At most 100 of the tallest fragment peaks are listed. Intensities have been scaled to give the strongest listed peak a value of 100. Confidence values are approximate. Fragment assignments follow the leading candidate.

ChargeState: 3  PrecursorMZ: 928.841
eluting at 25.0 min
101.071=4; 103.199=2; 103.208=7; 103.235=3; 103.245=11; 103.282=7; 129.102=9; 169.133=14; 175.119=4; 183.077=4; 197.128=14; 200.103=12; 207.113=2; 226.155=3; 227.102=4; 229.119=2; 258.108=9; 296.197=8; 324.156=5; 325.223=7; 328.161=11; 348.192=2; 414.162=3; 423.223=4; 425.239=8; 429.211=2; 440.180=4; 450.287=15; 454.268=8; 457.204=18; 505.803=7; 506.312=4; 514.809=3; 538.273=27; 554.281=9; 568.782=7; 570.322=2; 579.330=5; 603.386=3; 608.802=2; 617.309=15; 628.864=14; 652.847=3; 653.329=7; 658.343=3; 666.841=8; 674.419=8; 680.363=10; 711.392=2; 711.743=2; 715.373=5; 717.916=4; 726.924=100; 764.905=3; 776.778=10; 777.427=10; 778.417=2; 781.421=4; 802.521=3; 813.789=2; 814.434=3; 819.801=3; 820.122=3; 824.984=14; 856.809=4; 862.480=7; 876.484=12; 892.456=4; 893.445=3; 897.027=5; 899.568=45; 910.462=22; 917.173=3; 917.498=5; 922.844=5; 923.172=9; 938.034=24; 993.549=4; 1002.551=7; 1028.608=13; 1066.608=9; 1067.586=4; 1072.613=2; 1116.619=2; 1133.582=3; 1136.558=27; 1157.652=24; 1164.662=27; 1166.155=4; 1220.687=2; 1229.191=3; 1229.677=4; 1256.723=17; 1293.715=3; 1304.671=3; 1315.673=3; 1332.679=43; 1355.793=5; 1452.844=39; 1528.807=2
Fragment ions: y1 (175.119), y5 (603.386), y6 (674.419), y7 (802.521), y8 (899.568), y8²⁺ (450.287), y9 (1028.608), y9²⁺ (514.809), y10 (1157.652), y10²⁺ (579.330), y11 (1256.723), y11²⁺ (628.864), y12 (1355.793), y13 (1452.844), y13²⁺ (726.924), y15²⁺ (824.984), y17²⁺ (938.034), y18²⁺ (1002.551), y19²⁺ (1066.608), y21²⁺ (1164.662), y22²⁺ (1229.191), y23³⁺ (862.480), b2 (200.103), b3 (328.161), b4 (457.204), b6 (653.329), b7 (781.421), b8 (910.462), b10 (1136.558), b10²⁺ (568.782), b11²⁺ (617.309), b12 (1332.679), b12²⁺ (666.841), b13²⁺ (715.373), b14 (1528.807), b14²⁺ (764.905), b15²⁺ (814.434), y9-H2O²⁺ (505.803), y10-H2O²⁺ (570.322), y13-H2O²⁺ (717.916), y18-H2O²⁺ (993.549), b2-NH3 (183.077), b4-NH3 (440.180), b8-H2O (892.456), b11-NH3²⁺ (608.802), b21-NH3²⁺ (1133.582), a4 (429.211), precursor-H2O³⁺ (922.844), precursor-NH3³⁺ (923.172), int(PV-CO) (169.133), int(PV) (197.128), int(PK) (226.155), int(EP) (227.102), int(VE) (229.119), int(QE) (258.108), int(VPV) (296.197), int(PEP) (324.156), int(PVK) (325.223), int(PEPV) (423.223), int(PVVE) (425.239), int(EPVK) (454.268), int(PVVEE) (554.281), int(PVKEPE) (680.363), Imm-Q (101.071)
Possible peptides:
- AQQEPVKEPEPVPVVEEPKATLITR (confidence 0.99)
Elemental formula: C124H206N32O40; Calculated mass: 2783.5069 Da; Matched intensity: 81%; Bond coverage: 18 of 24; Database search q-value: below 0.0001; Protein: Translation initiation factor IF-2 (infB, B2UQQ3); Residues: 160-184; Protein's organism: Akkermansia muciniphila; Order not fixed by the main ion series: A1-Q2, P5-V6, P9-E10, T21-T24

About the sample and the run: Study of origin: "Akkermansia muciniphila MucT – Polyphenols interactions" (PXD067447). The sample was sourced from Akkermansia muciniphila ATCC BAA-835. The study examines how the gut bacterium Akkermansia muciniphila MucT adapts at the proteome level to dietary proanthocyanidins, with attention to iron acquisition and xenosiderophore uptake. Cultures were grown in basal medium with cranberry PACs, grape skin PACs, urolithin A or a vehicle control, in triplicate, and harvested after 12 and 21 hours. The sample: strain: MucT (ATCC BAA-835); material: cells; medium: basal medium; treatment: vehicle control; time: 12 h. Protease: trypsin. Precursors were fragmented using HCD; instrument: Orbitrap Exploris 480.